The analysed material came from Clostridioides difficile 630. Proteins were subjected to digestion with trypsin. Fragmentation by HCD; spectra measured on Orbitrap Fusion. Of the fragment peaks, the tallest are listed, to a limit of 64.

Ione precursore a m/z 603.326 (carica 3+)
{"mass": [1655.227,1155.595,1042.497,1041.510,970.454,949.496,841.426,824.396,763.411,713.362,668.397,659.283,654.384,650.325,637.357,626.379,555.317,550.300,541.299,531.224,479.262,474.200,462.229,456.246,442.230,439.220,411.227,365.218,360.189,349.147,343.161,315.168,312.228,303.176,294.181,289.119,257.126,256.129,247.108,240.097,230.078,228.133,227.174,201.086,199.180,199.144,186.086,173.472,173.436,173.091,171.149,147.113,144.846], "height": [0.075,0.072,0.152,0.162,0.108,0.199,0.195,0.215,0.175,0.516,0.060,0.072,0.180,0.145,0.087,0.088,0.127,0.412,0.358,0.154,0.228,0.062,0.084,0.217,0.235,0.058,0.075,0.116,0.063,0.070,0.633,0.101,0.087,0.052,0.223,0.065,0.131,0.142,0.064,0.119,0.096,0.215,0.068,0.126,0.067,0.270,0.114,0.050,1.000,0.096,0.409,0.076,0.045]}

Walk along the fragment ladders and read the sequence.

The precursor ion at m/z 603.326 carries charge 3+, so its neutral mass is 1806.956 Da.

y ladder, read from the C-terminal end, beginning with water plus a proton (19.018):
y1 147.113: +128.095 = K
y2 294.181: +147.068 = F
y3 365.218: +71.037 = A
y4 479.262: +114.044 = N
y5 550.300: +71.038 = A
y6 713.362: +163.062 = Y
y7 841.426: +128.064 = Q
y8 970.454: +129.028 = E
y9 1041.510: +71.056 = A
Interval from the last y ion to the full peptide (MH+): 766.45 = a stretch of undetermined residues

b-ion ladder, read starting at the N-terminus, from a single proton (1.007):
b2 199.144: +198.137 = tentatively V + V
b3 312.228: +113.084 = L/I
b5 541.299: +229.071 = a gap that fits D + N (order open)
b6 654.384: +113.085 = L/I

Given the precursor mass, the b ion at 654.384 and the y ion at 1041.510 break bonds that are 113.08 apart: L/I

These singly charged ions give only part of the sequence: [gap 198.137]L[gap 229.071]LLAEQYANAFK. Read L as L or I.

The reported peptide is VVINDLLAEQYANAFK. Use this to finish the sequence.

198.137: VV, 198.137 by calculation
229.071: ND, 229.070 by calculation
Calculated mass 1806.952 Da; observed 1806.956 Da.

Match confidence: 99%
Peak annotations: 147.113 = y1 | 171.149 = a2 | 173.091 = int(AE-28) | 186.086 = int(AN) | 199.144 = b2 | 199.180 = int(LL-28) | 201.086 = int(AE) | 227.174 = int(LL) | 228.133 = int(IN) | 230.078 = int(ND) | 257.126 = int(ANA) | 294.181 = y2 | 312.228 = b3 | 343.161 = int(IND) | 365.218 = y3 | 442.230 = int(VIND) | 456.246 = int(INDL) | 462.229 = y4-17 | 479.262 = y4 | 541.299 = b5 | 550.300 = y5 | 637.357 = b6-17 | 654.384 = b6 | 713.362 = y6 | 824.396 = y7-17 | 841.426 = y7 | 970.454 = y8 | 1041.510 = y9